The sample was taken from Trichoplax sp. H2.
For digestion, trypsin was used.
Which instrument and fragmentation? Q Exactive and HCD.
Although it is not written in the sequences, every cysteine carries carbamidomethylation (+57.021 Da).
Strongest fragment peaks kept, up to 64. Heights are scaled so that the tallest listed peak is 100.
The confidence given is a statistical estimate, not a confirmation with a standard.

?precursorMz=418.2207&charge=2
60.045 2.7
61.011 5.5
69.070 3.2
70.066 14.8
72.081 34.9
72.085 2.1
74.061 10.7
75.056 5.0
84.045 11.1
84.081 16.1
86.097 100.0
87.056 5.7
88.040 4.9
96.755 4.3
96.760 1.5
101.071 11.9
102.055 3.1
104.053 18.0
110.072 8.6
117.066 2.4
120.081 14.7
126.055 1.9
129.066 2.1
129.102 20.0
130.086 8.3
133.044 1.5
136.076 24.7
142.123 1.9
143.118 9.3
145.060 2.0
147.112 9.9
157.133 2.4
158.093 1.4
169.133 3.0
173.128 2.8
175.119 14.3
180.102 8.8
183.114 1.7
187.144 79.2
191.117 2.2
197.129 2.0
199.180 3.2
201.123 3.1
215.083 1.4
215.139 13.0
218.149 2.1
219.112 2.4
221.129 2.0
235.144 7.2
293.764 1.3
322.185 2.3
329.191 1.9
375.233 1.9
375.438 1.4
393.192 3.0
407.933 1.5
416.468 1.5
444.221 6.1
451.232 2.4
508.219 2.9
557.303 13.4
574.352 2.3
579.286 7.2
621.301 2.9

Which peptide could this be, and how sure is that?
TIIDAM(ox)R [0.95]

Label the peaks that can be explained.
175.119	y1
393.192	y3
508.219	y4
621.301	y5
215.139	b2
158.093	y1-NH3
329.191	y3-CH4SO
444.221	y4-CH4SO
557.303	y5-CH4SO
197.129	b2-H2O
74.061	a1
187.144	a2
86.097	L/I immonium
88.040	D immonium
104.053	M immonium

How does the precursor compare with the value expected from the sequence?
The calculated m/z is 418.2207, so the error is -0.1 ppm.